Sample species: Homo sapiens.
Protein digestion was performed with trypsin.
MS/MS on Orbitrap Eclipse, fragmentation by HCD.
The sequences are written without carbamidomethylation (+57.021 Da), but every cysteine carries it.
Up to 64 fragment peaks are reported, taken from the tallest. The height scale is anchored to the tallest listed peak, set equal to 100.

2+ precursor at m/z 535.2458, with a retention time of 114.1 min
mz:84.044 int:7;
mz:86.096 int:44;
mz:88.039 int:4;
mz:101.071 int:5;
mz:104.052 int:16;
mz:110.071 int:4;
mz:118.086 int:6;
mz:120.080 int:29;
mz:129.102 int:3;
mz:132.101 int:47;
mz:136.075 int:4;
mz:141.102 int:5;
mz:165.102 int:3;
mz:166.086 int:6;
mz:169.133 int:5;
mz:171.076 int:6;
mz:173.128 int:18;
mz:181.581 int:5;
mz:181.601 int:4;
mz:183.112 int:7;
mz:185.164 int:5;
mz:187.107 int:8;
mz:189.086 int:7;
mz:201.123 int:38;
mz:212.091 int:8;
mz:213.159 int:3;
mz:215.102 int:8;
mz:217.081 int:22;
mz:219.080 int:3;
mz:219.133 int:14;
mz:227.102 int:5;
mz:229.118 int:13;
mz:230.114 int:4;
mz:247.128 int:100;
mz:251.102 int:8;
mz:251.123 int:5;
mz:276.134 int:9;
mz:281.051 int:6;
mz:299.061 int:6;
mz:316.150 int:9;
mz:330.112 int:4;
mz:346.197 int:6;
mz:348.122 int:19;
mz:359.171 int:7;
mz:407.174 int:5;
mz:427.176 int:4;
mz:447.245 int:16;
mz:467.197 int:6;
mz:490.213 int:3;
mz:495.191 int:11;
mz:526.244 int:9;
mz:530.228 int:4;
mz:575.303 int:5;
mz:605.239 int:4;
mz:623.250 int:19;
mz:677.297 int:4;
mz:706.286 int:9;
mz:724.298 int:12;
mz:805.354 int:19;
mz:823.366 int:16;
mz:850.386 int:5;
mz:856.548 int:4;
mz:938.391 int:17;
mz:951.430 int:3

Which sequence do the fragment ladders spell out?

Neutral precursor mass: 1068.477 Da, from m/z 535.2458 at charge 2+.

Stepping through the y ions from the C-terminus, beginning from water plus a proton (19.018):
y1 132.101: +113.083 = L/I
y2 247.128: +115.027 = D
y3 346.197: +99.069 = V
y4 447.245: +101.048 = T
y5 575.303: +128.058 = Q
Gap between the last y ion and the whole peptide (MH+): 494.18 = unidentified residues

The b ions, taken from the N-terminus, build up from a proton (1.007):
b2 217.081: +216.074 = a gap, perhaps D + T, or E + S
b3 348.122: +131.041 = M
b4 495.191: +147.069 = F
b5 623.250: +128.059 = Q
b6 724.298: +101.048 = T
b7 823.366: +99.068 = V
b8 938.391: +115.025 = D
Remainder from the last b ion to MH+ minus water: 113.08 = L/I

From these steps alone: [216.074]MFQTVDL. Mass does not tell L from I, so L stands for either.

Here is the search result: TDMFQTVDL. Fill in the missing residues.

- TD: calculated 216.075, observed 216.074
Calculated mass 1068.480 Da; observed 1068.477 Da.

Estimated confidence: 0.99
Annotated peaks: imm. Q-17 (84.04), imm. L/I (86.10), imm. D (88.04), imm. Q (101.07), imm. M (104.05), imm. F (120.08), y1 (132.10), int. TV-28 (173.13), int. TV-18 (183.11), int. VD-28 (187.11), a2 (189.09), int. TV (201.12), int. VD (215.10), b2 (217.08), y2-18 (229.12), int. QT (230.11), y2 (247.13), int. FQ (276.13), int. TVD (316.15), b3-18 (330.11), y3 (346.20), b3 (348.12), int. MFQ (407.17), y4 (447.25), a4 (467.20), b4 (495.19), p-18^2 (526.24), y5 (575.30), b5-18 (605.24), b5 (623.25), b6-18 (706.29), b6 (724.30), b7-18 (805.35), b7 (823.37), b8 (938.39)